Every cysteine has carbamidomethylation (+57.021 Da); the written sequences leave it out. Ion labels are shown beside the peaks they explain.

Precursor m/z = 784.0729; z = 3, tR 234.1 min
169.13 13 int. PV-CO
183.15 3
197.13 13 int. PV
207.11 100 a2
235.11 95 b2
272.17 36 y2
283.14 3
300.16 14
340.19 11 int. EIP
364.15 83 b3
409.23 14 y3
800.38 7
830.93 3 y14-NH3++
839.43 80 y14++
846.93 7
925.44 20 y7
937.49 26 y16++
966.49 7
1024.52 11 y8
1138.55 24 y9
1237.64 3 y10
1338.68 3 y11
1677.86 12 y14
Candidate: SFEIPVPLETVNVMQAWHPR, probability 99%
PTMs: none; Chemical formula: C108H164N28O29S; Theoretical neutral mass: 2349.1940 Da; Intensity explained: 93%; Cleavages seen: 11 of 19; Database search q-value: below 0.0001; From protein: Transcriptional regulator, LysR family (PP_1270, Q88NE2); Protein's organism: Pseudomonas putida; Order taken from the database: S1-F2, P5-V6, P7-E9, M14-W17, P19-R20

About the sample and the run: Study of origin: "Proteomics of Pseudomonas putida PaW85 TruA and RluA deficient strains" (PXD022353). Organism: Pseudomonas putida KT2440. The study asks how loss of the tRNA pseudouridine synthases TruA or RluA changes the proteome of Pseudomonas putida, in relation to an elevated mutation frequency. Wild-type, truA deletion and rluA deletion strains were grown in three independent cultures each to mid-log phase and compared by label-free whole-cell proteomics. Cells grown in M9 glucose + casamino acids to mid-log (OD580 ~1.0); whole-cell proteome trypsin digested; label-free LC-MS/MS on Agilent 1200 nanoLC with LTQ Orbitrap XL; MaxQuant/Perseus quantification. Experimental condition: strain: PaW85 (KT2440 isogenic); material: whole cells; genotype: rluA deletion; medium: M9 glucose + casamino acids; time: mid-log phase. Digestion protease: trypsin. What were the spectra measured on? LTQ Orbitrap XL.